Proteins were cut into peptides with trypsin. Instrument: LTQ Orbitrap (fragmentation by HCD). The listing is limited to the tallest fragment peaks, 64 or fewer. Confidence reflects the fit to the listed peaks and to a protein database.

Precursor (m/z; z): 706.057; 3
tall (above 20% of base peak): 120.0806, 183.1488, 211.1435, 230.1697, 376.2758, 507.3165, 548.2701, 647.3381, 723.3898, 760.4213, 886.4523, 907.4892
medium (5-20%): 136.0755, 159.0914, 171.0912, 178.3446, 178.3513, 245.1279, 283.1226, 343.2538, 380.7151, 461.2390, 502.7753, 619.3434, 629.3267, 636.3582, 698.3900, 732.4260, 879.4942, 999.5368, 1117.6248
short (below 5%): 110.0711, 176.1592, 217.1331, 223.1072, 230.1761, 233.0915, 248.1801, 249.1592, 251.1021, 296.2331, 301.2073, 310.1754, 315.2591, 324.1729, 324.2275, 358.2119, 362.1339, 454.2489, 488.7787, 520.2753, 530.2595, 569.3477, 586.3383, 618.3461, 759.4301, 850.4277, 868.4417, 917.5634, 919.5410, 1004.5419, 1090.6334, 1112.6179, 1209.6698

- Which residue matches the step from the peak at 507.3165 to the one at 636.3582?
  Gap 129.0417: glutamate (E), residue mass 129.0426.

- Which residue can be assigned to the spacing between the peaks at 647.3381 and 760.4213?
  That is a gap of 113.0832, so it matches leucine or isoleucine (L/I) (residue mass 113.0841).

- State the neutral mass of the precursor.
  Multiplying (m/z − 1.00728) by 3 gives a neutral mass of 2115.149 Da.

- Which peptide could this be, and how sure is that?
  1. [TMT6plex]-AC[Carbamidomethyl]SVIFPLIYSEMK[TMT6plex] | confident

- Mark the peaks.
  {"immonium F": 120.0806, "immonium Y": 136.0755, "internal PL-CO": 183.1488, "internal PL": 211.1435, "internal FP-CO": 217.1331, "internal YS-CO": 223.1072, "intact tag": 230.1697, "internal YS-H2O": 233.0915, "internal FP": 245.1279, "internal YS": 251.1021, "b(1)": 301.2073, "internal PLI": 324.2275, "internal IFP": 358.2119, "y(1)": 376.2758, "b(2)": 461.2390, "y(2)": 507.3165, "a(3)": 520.2753, "b(3)-H2O": 530.2595, "b(3)": 548.2701, "y(3)-H2O": 618.3461, "a(4)": 619.3434, "b(4)-H2O": 629.3267, "y(3)": 636.3582, "b(4)": 647.3381, "y(4)": 723.3898, "a(5)": 732.4260, "b(5)": 760.4213, "y(5)-H2O": 868.4417, "a(6)": 879.4942, "y(5)": 886.4523, "b(6)": 907.4892, "y(6)": 999.5368, "b(7)": 1004.5419, "y(7)": 1112.6179, "b(8)": 1117.6248, "y(8)": 1209.6698}

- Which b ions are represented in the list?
  b1, b2, b3, b4, b5, b6, b7 and b8.

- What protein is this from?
  Squalene monooxygenase (SQLE, Q14534, Homo sapiens), residues 557 to 570.

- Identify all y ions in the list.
  y1, y2, y3, y4, y5, y6, y7 and y8.